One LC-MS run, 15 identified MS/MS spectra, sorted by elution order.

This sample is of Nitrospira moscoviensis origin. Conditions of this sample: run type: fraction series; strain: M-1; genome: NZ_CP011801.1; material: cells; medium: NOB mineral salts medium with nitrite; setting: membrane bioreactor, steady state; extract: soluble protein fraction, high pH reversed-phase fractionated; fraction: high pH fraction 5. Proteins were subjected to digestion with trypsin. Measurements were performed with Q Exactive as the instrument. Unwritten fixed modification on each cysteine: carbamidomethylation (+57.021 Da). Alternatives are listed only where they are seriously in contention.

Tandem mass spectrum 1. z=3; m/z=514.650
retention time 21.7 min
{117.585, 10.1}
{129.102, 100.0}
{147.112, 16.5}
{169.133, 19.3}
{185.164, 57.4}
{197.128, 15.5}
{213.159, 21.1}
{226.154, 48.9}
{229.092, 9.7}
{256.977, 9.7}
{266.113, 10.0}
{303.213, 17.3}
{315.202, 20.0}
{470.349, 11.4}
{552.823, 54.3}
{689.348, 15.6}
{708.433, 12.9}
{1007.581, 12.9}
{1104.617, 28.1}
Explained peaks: 147.112 y1, 315.202 y3, 708.433 y7, 1007.581 y10, 552.823 y11^2, 213.159 b2, 129.102 y1-18, 185.164 a2
Possible identities: {"IVPKPVEAPKPAPAK": "very likely"}
Molecular formula: C73H124N18O18
Monoisotopic mass: 1540.9341 Da
Share of listed intensity explained: 60%
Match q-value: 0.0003
Protein match: TonB protein (NITMOv2_3698, A0A0K2GGK2)
Protein's organism: Nitrospira moscoviensis
Residues the ladder does not order: I1-V2, P3-K4, V6-A8, P9-A12, P13-A14

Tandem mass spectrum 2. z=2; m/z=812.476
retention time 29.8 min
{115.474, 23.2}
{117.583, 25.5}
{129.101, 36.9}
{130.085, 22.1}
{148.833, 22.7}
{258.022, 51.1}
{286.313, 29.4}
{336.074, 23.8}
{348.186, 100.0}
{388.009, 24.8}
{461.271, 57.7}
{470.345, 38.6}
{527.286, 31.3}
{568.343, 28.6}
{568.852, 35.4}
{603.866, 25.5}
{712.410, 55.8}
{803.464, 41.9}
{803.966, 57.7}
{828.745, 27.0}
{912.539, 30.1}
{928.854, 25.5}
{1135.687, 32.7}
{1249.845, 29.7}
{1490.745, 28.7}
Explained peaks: 348.186 y4, 461.271 y5, 912.539 y10, 527.286 b4, 712.410 b6, 129.101 y1-18, 130.085 y1-17, 803.464 prec-18^2, 803.966 prec-17^2
Possible identities: {"RLQEGKPVVGVLGGSK": "very likely"}
Molecular formula: C71H126N22O21
Monoisotopic mass: 1622.9468 Da
Share of listed intensity explained: 48%
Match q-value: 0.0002
Protein match: N5-carboxyaminoimidazole ribonucleotide mutase (purE, A0A0K2GI72)
Protein's organism: Nitrospira moscoviensis
Residues the ladder does not order: R1-E4, G5-K6, P7-V11, G13-K16

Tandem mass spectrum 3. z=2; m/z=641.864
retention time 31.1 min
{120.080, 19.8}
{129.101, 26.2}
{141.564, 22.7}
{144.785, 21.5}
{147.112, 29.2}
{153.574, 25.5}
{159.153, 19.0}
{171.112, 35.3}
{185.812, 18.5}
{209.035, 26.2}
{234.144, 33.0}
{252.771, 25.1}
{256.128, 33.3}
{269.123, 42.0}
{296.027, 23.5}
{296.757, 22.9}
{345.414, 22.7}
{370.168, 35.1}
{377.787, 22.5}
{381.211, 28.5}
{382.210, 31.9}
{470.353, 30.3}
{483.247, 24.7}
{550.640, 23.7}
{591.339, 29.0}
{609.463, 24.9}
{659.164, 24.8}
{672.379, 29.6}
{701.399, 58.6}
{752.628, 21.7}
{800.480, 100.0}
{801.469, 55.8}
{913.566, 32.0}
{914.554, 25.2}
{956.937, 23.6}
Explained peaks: 147.112 y1, 701.399 y6, 800.480 y7, 913.566 y8, 591.339 y11^2, 256.128 b3, 370.168 b4, 483.247 b5, 129.101 y1-18, 171.112 a2, 269.123 internal-PGN
Possible identities: {"TPGNIVAVRPMK": "near certain"}
Molecular formula: C56H99N17O15S
Monoisotopic mass: 1281.7227 Da
Share of listed intensity explained: 42%
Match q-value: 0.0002
Protein match: Cell shape-determining protein MreB (mreB, A0A0K2G8L5)
Protein's organism: Nitrospira moscoviensis
Residues the ladder does not order: P2-G3, A7-M11

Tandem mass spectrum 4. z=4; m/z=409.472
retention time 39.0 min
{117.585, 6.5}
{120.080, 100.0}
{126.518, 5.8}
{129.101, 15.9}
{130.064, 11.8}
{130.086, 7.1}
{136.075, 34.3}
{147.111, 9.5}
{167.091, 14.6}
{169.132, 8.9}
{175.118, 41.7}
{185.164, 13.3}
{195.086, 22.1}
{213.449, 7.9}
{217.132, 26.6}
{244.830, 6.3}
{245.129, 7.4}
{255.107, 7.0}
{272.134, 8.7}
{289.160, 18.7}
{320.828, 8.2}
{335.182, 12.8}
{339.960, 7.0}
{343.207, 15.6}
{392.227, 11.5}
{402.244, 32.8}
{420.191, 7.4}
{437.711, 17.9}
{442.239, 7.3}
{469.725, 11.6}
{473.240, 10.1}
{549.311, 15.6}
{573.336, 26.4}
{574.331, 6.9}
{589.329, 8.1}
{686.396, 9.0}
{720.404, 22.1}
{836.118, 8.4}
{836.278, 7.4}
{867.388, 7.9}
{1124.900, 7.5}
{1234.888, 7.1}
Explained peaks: 175.118 y1, 289.160 y2, 402.244 y3, 549.311 y4, 195.086 b2, 437.711 b8^2, 272.134 y2-17, 167.091 a2, 120.080 F immonium
Possible identities: {"GHGIKEHDVLFLNR": "very likely"}
Molecular formula: C73H115N23O20
Monoisotopic mass: 1633.8689 Da
Share of listed intensity explained: 42%
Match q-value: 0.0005
Protein match: DUF262 domain-containing protein (NITMOv2_3340, A0A0K2GFJ8)
Protein's organism: Nitrospira moscoviensis
Residues the ladder does not order: G1-H2, G3-D8, V9-L10

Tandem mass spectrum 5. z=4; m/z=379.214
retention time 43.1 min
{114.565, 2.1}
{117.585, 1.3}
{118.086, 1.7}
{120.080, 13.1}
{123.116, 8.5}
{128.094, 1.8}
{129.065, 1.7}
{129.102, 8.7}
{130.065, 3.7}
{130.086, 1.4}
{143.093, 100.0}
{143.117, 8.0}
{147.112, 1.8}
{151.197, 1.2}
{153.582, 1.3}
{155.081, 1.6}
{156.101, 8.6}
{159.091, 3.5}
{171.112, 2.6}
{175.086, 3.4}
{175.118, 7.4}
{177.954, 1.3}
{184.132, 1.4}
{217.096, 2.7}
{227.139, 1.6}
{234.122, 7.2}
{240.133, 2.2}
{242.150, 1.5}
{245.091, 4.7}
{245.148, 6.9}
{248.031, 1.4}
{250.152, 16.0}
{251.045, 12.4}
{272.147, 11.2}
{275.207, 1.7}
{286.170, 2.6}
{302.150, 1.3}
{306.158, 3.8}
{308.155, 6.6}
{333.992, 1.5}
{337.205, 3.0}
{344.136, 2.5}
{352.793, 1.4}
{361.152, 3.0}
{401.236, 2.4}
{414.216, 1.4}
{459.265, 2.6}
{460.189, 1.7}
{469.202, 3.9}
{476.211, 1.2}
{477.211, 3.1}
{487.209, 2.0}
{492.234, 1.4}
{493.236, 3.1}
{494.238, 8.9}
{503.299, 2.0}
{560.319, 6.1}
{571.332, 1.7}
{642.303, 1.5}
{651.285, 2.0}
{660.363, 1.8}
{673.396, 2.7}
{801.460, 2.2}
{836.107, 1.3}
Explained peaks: 147.112 y1, 275.207 y2, 503.299 y4, 560.319 y5, 673.396 y6, 337.205 y6^2, 801.460 y8, 401.236 y8^2, 487.209 b4, 129.102 y1-18, 130.086 y1-17, 272.147 y5-17^2, 240.133 b2-18, 469.202 b4-18
Possible identities: {"EKNDLLGALGPMKK": "very likely"}
Molecular formula: C66H116N18O20S
Monoisotopic mass: 1512.8334 Da
Share of listed intensity explained: 15%
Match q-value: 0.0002
Protein match: Hemoglobin-like protein HbN (Modular protein) (Modular protein) (NITMOv2_4131, A0A0K2GHS1)
Protein's organism: Nitrospira moscoviensis
Residues the ladder does not order: E1-D4, G7-A8, P11-M12

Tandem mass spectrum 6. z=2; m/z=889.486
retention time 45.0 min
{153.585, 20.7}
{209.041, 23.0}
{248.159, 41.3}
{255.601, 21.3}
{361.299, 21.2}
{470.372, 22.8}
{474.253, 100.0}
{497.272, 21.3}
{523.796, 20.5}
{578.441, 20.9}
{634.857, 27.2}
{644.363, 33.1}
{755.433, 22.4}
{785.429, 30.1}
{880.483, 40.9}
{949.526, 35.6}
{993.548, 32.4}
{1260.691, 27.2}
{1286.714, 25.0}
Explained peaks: 248.159 y2, 474.253 y4, 785.429 y7, 755.433 b7, 993.548 b9, 497.272 b9^2, 1286.714 b12-18, 880.483 prec-18^2
Possible identities: {"RADIISVHTPLTPETK": "very likely"}
Molecular formula: C78H132N22O25
Monoisotopic mass: 1776.9734 Da
Share of listed intensity explained: 53%
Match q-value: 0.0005
Protein match: D-3-phosphoglycerate dehydrogenase (serA, A0A0K2GHQ9)
Protein's organism: Nitrospira moscoviensis
Residues the ladder does not order: R1-V7, H8-T9, P10-T12, P13-E14, T15-K16

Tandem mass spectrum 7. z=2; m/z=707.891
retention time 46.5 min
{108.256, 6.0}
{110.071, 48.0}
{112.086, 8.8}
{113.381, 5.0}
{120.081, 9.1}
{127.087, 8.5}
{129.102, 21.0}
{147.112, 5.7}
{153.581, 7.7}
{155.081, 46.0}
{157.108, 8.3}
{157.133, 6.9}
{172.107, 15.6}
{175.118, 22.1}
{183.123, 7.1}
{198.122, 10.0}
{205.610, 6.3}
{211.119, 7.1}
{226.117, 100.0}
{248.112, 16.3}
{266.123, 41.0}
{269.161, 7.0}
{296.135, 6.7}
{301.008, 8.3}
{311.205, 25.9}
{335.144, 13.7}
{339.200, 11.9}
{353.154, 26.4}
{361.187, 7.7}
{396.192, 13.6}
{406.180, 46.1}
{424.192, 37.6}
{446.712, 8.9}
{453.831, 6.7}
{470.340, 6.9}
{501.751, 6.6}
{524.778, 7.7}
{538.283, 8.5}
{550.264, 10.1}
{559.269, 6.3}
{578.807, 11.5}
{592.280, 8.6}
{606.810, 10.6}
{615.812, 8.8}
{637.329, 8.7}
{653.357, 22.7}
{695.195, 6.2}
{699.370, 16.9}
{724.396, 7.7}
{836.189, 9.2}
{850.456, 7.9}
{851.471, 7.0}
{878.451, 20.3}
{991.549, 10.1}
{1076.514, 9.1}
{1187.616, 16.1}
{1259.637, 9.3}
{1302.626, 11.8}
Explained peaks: 175.118 y1, 361.187 y3, 878.451 y8, 157.108 y1-18, 211.119 b2-17, 699.370 prec-17^2, 112.086 R-17 immonium, 120.081 F immonium
Possible identities: {"RAPVIAFVAEGER": "very likely"}
Molecular formula: C63H103N19O18
Monoisotopic mass: 1413.7728 Da
Share of listed intensity explained: 11%
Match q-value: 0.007
Protein match: Glutamine--fructose-6-phosphate aminotransferase [isomerizing] (glmS, A0A0K2GGT3)
Protein's organism: Nitrospira moscoviensis
Residues the ladder does not order: R1-I5, A6-E10, G11-E12

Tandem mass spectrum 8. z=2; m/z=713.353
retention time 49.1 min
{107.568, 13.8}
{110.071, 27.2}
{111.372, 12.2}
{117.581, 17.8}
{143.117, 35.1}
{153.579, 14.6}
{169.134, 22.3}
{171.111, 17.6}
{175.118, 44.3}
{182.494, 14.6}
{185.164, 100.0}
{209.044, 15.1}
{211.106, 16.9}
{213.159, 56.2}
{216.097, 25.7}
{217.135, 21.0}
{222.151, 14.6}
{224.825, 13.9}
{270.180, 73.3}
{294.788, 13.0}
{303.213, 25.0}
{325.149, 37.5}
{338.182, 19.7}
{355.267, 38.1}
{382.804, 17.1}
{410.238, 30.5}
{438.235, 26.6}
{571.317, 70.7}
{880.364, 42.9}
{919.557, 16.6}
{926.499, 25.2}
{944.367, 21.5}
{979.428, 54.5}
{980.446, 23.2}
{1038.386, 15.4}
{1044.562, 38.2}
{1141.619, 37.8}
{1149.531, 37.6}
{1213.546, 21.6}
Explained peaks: 175.118 y1, 338.182 y2, 944.367 y7, 1213.546 y10, 213.159 b2, 270.180 b3, 185.164 a2
Possible identities: {"VLGIVENM[Oxidation]SEYR": "very likely"}
Molecular formula: C61H100N16O21S
Monoisotopic mass: 1424.6970 Da
Share of listed intensity explained: 29%
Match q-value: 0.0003
Protein match: Iron-sulfur cluster carrier protein (NITMOv2_0339, A0A0K2G844)
Protein's organism: Nitrospira moscoviensis
Residues the ladder does not order: V1-L2, I4-V5, E6-E10

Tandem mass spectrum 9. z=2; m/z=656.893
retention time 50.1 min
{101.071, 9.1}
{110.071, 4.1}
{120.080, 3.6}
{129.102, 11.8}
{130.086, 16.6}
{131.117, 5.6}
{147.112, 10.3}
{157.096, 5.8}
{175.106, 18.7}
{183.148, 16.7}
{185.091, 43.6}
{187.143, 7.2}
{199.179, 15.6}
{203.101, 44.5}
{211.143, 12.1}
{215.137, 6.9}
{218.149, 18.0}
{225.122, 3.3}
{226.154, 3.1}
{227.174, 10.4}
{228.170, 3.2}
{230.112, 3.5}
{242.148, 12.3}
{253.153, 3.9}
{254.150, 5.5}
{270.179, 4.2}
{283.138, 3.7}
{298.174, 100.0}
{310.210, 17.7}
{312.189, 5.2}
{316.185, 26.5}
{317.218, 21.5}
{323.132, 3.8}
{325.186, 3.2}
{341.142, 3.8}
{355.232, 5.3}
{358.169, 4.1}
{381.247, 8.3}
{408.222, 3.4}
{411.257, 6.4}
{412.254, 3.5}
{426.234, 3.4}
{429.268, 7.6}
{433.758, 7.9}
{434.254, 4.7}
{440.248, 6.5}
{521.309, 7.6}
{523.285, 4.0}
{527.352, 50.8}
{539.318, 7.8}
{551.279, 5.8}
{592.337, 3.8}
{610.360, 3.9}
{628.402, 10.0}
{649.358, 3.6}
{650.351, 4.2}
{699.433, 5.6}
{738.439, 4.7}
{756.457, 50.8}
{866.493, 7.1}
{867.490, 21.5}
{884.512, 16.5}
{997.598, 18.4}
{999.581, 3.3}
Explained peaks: 147.112 y1, 218.149 y2, 317.218 y3, 527.352 y5, 628.402 y6, 699.433 y7, 756.457 y8, 884.512 y9, 997.598 y10, 203.101 b2, 316.185 b3, 429.268 b4, 129.102 y1-18, 130.086 y1-17, 867.490 y9-17, 433.758 y9-18^2, 185.091 b2-18, 298.174 b3-18, 411.257 b4-18, 539.318 b5-18, 175.106 a2, 183.148 internal-PI-28, 187.143 internal-TI-28, 199.179 internal-IL-28, 211.143 internal-PI, 215.137 internal-TI, 227.174 internal-IL, 230.112 internal-GAT, 242.148 internal-LQ, 310.210 internal-PIV, 312.189 internal-TPI, 355.232 internal-ILQ, 358.169 internal-QGAT, 381.247 internal-PIVA, 412.254 internal-ILQG, 101.071 Q immonium
Possible identities: {"TTILQGATPIVAK": "near certain"}
Molecular formula: C59H105N15O18
Monoisotopic mass: 1311.7762 Da
Share of listed intensity explained: 84%
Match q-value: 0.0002
Protein match: Valine--tRNA ligase (valS, A0A0K2GDE5)
Protein's organism: Nitrospira moscoviensis
Residues the ladder does not order: P9-I10

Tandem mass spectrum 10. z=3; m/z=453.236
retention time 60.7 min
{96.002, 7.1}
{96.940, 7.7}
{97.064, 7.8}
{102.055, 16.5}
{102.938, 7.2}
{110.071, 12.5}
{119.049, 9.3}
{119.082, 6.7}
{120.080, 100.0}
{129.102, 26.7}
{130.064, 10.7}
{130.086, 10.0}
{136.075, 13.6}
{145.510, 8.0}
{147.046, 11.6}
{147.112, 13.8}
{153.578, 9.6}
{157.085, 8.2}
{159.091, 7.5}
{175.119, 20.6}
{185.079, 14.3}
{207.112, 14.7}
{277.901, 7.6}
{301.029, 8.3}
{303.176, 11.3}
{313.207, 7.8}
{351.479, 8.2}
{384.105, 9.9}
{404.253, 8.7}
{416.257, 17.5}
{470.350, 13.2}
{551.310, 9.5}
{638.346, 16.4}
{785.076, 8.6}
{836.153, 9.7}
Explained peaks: 147.112 y1, 404.253 y4, 551.310 y5, 638.346 y6, 129.102 y1-18, 130.086 y1-17, 102.055 E immonium, 120.080 F immonium
Possible identities: {"KSDLEFSFSGLK": "very likely"}
Molecular formula: C62H96N14O20
Monoisotopic mass: 1356.6925 Da
Share of listed intensity explained: 42%
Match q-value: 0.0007
Protein match: tRNA N6-adenosine threonylcarbamoyltransferase (gcp, A0A0K2GC22)
Protein's organism: Nitrospira moscoviensis
Residues the ladder does not order: K1-F6, S9-L11

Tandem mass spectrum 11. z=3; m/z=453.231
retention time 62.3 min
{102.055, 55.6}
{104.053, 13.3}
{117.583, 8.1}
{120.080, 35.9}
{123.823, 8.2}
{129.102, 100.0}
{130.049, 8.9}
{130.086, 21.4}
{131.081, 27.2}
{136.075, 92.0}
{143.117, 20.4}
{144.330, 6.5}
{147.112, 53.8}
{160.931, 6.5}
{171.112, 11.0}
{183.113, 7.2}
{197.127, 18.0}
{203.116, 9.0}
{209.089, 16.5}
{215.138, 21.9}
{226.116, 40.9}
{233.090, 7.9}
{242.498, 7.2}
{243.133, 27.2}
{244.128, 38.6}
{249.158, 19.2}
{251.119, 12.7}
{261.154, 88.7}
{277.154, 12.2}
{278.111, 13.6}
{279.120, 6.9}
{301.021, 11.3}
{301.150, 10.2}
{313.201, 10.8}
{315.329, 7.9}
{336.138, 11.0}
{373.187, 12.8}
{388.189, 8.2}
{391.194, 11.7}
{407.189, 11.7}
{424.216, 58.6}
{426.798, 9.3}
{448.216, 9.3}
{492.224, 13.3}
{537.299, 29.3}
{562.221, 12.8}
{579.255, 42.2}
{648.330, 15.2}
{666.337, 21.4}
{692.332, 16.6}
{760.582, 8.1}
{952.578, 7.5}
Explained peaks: 147.112 y1, 261.154 y2, 131.081 y2^2, 424.216 y3, 537.299 y4, 666.337 y5, 244.128 b2, 391.194 b3, 579.255 b5, 129.102 y1-18, 130.086 y1-17, 407.189 y3-17, 648.330 y5-18, 226.116 b2-18, 373.187 b3-18, 143.117 internal-GL-28, 171.112 internal-GL, 215.138 internal-LE-28, 243.133 internal-LE, 249.158 internal-LY-28, 277.154 internal-LY, 278.111 internal-YN, 336.138 internal-FMG, 102.055 E immonium, 104.053 M immonium, 120.080 F immonium, 136.075 Y immonium
Possible identities: {"DKFMGLELYNK": "near certain"}
Molecular formula: C62H96N14O18S
Monoisotopic mass: 1356.6748 Da
Share of listed intensity explained: 78%
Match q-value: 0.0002
Protein match: D-3-phosphoglycerate dehydrogenase (serA, A0A0K2GHQ9)
Protein's organism: Nitrospira moscoviensis
Residues the ladder does not order: D1-K2, M4-G5

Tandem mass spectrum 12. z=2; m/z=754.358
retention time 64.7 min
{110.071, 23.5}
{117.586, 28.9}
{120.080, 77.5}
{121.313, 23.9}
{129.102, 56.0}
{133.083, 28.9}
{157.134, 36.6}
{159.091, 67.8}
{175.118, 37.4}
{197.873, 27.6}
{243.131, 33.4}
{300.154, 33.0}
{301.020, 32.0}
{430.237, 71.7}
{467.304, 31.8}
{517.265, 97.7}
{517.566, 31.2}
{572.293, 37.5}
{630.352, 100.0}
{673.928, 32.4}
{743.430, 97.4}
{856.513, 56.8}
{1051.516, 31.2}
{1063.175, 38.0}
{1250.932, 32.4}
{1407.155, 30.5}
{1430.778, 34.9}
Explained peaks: 175.118 y1, 430.237 y4, 517.265 y5, 630.352 y6, 743.430 y7, 856.513 y8, 120.080 F immonium
Possible identities: {"FDGDGCLLLSPASR": "very likely"}
Molecular formula: C64H102N18O22S
Monoisotopic mass: 1506.7137 Da
Share of listed intensity explained: 44%
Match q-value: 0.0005
Protein match: CRISPR-associated protein, Cas6-related (cas6, A0A0K2GAP6)
Protein's organism: Nitrospira moscoviensis
Residues the ladder does not order: F1-C6, P11-S13

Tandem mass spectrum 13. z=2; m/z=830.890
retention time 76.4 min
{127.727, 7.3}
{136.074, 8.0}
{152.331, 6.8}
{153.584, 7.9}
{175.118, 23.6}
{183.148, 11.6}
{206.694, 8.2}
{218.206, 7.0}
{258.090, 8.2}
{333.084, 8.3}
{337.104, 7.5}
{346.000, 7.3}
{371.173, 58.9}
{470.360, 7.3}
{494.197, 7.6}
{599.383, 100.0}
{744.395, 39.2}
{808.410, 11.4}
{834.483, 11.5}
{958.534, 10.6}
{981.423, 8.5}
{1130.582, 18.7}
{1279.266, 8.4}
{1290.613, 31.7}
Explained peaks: 175.118 y1, 599.383 y5, 958.534 y8, 1130.582 y10, 1290.613 y11, 258.090 b2, 371.173 b3, 333.084 internal-CGD
Possible identities: {"CPICGDIMDPTILR": "very likely"}
Molecular formula: C69H117N19O22S3
Monoisotopic mass: 1659.7783 Da
Share of listed intensity explained: 61%
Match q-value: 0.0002
Protein match: Uncharacterized protein (NITMOv2_4040, A0A0K2GHV4)
Protein's organism: Nitrospira moscoviensis
Residues the ladder does not order: C1-P2, G5-D6, I7-D9, P10-L13

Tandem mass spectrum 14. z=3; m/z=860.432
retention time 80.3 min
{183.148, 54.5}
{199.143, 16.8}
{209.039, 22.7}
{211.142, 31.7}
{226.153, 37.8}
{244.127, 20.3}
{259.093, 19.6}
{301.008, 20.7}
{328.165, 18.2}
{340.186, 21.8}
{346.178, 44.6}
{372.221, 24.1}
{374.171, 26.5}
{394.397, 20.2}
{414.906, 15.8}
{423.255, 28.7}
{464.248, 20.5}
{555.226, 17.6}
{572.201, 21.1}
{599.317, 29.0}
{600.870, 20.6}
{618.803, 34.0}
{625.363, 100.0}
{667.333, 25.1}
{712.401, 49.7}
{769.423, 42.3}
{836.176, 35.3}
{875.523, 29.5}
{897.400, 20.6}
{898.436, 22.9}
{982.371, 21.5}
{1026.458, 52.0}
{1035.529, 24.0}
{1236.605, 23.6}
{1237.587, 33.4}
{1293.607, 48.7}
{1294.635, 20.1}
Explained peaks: 423.255 y3, 667.333 y5, 1026.458 y8, 1236.605 y10, 618.803 y10^2, 1293.607 y11, 199.143 b2, 346.178 b3, 328.165 b3-18, 340.186 internal-PIE, 374.171 internal-PEF, 599.317 internal-PKPEF, 712.401 internal-PKPEFL
Possible identities: {"VVM[Oxidation]TQPKPEFLGPIEETEDLYK": "very likely"}
Molecular formula: C117H183N25O38S
Monoisotopic mass: 2578.2877 Da
Share of listed intensity explained: 38%
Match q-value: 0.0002
Protein match: Putative isomerase (yddE, A0A0K2GC12)
Protein's organism: Nitrospira moscoviensis
Residues the ladder does not order: T4-L11, P13-I14, E15-T17, E18-D19, L20-K22

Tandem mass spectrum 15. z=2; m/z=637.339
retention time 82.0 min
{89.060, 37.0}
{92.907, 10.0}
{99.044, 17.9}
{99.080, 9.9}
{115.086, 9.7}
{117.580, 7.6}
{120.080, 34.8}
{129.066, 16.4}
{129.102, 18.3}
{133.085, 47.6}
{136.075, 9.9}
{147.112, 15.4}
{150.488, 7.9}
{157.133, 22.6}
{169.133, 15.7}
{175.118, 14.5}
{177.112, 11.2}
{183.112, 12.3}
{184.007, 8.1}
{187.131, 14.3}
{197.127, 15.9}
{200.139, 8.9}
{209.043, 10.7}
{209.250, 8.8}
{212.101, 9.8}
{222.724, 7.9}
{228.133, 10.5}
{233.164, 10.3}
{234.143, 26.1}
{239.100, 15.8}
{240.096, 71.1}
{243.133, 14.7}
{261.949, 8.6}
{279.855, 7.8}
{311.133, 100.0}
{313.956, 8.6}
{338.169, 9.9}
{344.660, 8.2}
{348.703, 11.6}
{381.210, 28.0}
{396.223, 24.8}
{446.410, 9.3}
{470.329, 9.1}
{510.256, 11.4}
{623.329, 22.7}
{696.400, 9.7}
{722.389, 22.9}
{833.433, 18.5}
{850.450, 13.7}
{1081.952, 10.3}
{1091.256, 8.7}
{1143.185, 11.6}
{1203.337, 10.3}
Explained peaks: 147.112 y1, 234.143 y2, 381.210 y3, 510.256 y4, 623.329 y5, 240.096 b2, 311.133 b3, 129.102 y1-18, 833.433 y7-17, 212.101 a2, 120.080 F immonium
Possible identities: {"[Gln->pyro-Glu]-QQAIQVLEFSK": "near certain"}
Molecular formula: C58H92N14O18
Monoisotopic mass: 1272.6714 Da
Share of listed intensity explained: 39%
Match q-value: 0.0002
Protein match: DUF433 domain-containing protein (NITMOv2_3734, A0A0K2GGN7)
Protein's organism: Nitrospira moscoviensis
Residues the ladder does not order: Q1-Q2, I4-V6